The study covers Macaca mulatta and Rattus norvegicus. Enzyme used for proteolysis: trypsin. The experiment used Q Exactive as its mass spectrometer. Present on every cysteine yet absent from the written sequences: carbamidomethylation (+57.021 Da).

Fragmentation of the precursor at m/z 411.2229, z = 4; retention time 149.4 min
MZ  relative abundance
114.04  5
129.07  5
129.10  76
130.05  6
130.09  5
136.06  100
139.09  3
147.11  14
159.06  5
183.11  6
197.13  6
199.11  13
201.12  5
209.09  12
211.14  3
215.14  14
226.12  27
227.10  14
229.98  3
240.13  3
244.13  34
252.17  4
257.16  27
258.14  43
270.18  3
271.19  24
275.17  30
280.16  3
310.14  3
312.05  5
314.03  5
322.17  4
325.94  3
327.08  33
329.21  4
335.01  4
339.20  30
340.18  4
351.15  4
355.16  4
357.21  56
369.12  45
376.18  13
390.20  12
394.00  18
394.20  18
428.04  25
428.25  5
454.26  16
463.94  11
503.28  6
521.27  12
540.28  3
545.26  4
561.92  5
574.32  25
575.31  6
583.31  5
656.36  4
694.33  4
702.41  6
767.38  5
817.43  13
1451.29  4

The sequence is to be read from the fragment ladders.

Taking the precursor at m/z 411.2229 with its charge of 4+, we get a neutral mass of 1640.862 Da.

y ions read from the C-terminal end; the starting point is water plus a proton (19.018):
y1 147.11: +128.09 = K
y2 275.17: +128.06 = Q
y3 390.20: +115.03 = D
y4 503.28: +113.08 = L/I
y5 574.32: +71.04 = A
y6 702.41: +128.09 = K
y7 817.43: +115.02 = D
Subtracting the last y ion from MH+: 824.44 = a gap, not read here

b series | from N-terminus | start H+ (1.007):
b2 244.13: +243.12 = perhaps D + K, or R + S (order unknown)
b3 357.21: +113.08 = L/I
b4 454.26: +97.05 = P
b5 583.31: +129.05 = E

Joining the ladders at b 583.31 and y 817.43: 242.14 = perhaps E + L/I, or K + N (order unknown)

Combined: <243.12>LPE<242.14>DKALDQK. These steps give only the mass of each gap. Any L could be I.

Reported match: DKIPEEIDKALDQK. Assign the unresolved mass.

DK accounts for the 243.12 gap (calc. 243.122).
EI accounts for the 242.14 gap (calc. 242.127).
Peptide mass: 1640.862 Da (calculated).

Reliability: very high
Peak assignments: 147.11: y1, 275.17: y2, 390.20: y3, 503.28: y4, 574.32: y5, 702.41: y6, 817.43: y7, 244.13: b2, 357.21: b3, 454.26: b4, 583.31: b5, 129.10: y1-H2O, 130.09: y1-NH3, 257.16: y2-H2O, 258.14: y2-NH3, 521.27: y9-H2O²⁺, 226.12: b2-H2O, 227.10: b2-NH3, 339.20: b3-H2O, 340.18: b3-NH3, 329.21: a3, 428.25: internal-IDKA